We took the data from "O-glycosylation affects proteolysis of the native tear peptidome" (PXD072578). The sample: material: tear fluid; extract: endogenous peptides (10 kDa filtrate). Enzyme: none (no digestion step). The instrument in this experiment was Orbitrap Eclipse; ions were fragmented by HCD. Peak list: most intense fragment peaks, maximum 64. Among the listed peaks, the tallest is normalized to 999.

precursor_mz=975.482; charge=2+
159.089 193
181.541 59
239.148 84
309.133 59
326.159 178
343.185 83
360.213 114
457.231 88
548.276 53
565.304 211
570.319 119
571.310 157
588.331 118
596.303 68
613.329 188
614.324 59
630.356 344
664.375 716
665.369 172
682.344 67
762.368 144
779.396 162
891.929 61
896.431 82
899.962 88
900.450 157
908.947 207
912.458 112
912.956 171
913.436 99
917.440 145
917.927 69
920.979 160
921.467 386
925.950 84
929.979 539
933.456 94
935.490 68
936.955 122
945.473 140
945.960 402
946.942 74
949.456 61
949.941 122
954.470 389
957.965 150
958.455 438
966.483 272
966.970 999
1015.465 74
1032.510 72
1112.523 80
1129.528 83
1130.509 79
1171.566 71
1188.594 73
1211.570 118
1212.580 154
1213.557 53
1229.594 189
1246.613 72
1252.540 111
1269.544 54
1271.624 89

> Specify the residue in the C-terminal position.
Valine, symbol V.

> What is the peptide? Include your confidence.
WRNRC(cam)QNRDVRQYV
Posterior probability: 0.99
Next best: none in contention

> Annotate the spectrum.
159.089 -> immonium W | 326.159 -> b2-17 | 343.185 -> b2 | 457.231 -> b3 | 548.276 -> y4-17 | 565.304 -> y4 | 596.303 -> b4-17 | 613.329 -> b4 | 664.375 -> y5 | 762.368 -> y6-17 | 779.396 -> y6 | 935.490 -> y7 | 966.483 -> p-18(2+) | 966.970 -> p-17(2+) | 1015.465 -> b7 | 1032.510 -> y8-17 | 1171.566 -> b8 | 1269.544 -> b9-17

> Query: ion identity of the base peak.
m/z 966.970 is due to p-17(2+), that is, the whole peptide after loss of ammonia.

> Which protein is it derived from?
Lysozyme C (LYZ, P61626), residues 130 to 143.

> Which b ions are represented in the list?
b2, b3, b4, b7 and b8.